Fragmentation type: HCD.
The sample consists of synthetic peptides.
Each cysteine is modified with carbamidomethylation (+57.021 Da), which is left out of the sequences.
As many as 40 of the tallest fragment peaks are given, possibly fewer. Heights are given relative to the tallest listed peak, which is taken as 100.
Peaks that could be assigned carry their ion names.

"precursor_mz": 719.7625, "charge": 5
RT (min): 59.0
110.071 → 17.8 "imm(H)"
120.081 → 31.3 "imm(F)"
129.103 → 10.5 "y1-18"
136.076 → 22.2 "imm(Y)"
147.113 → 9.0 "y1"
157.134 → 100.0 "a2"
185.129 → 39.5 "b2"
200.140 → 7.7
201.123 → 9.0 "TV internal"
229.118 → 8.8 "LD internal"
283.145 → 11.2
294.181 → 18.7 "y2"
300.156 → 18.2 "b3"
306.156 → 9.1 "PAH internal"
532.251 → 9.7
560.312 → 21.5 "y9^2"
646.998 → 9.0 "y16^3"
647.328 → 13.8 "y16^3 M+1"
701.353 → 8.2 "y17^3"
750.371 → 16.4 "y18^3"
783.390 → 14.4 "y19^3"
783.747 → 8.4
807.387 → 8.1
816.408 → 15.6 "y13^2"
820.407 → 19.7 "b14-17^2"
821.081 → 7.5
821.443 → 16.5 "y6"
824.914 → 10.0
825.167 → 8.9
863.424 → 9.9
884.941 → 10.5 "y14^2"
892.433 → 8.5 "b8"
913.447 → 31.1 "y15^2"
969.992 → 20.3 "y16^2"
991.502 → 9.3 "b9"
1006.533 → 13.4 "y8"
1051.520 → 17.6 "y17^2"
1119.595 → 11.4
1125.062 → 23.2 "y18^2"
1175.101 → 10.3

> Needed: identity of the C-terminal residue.
Lysine, i.e. K.

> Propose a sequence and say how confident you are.
ALDPAHWTVQQVFYLGHYYADLGQLEREFK
Est. probability: 0.99

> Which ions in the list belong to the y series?
y1, y2, y6, y8, y9, y13, y14, y15, y16, y17, y18 and y19.

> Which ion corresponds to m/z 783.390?
The identity of the m/z 783.390 peak is y19^3: the last 19 residues (VFYLGHYYADLGQLEREFK), charge 3+.

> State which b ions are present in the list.
b2, b3, b8 and b9.

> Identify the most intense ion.
The peak at m/z 157.134 is assigned to a2, which represents the first 2 residues (AL), charge 1+, minus CO.